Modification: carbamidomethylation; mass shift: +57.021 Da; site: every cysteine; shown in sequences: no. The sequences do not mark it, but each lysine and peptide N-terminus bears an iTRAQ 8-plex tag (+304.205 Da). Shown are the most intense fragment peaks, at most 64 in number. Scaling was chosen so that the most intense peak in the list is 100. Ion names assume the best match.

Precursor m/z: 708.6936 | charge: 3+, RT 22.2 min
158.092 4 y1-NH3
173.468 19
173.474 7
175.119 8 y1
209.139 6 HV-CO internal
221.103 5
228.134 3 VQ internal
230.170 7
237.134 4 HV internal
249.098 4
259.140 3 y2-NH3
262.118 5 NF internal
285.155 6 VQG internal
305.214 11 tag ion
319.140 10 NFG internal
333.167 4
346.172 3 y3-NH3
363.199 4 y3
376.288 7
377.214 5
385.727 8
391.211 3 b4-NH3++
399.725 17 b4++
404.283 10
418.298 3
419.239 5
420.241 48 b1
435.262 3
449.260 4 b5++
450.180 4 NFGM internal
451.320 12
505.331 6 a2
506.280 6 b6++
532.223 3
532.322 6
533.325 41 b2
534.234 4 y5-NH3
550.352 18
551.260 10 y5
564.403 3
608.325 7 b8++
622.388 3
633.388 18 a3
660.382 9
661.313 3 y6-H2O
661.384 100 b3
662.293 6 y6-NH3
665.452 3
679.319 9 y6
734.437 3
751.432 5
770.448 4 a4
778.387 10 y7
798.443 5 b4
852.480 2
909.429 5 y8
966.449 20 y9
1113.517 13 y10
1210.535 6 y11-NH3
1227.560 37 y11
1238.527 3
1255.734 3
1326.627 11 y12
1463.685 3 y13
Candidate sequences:
* DLQHVNFGMVQGMSTR (high)
Mods: only the fixed ones
Share of listed intensity explained: 75%
Bond coverage: 13 of 15
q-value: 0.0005
Protein: Arginine--tRNA ligase, cytoplasmic (YDR341C, Q05506)
Position in protein: 396-411
Organism: Saccharomyces cerevisiae
Observed mass: 2123.059 Da

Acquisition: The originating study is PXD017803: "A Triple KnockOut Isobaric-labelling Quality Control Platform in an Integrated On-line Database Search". Species sampled: Saccharomyces cerevisiae. The proteins underwent trypsin digestion. Fragmentation = HCD.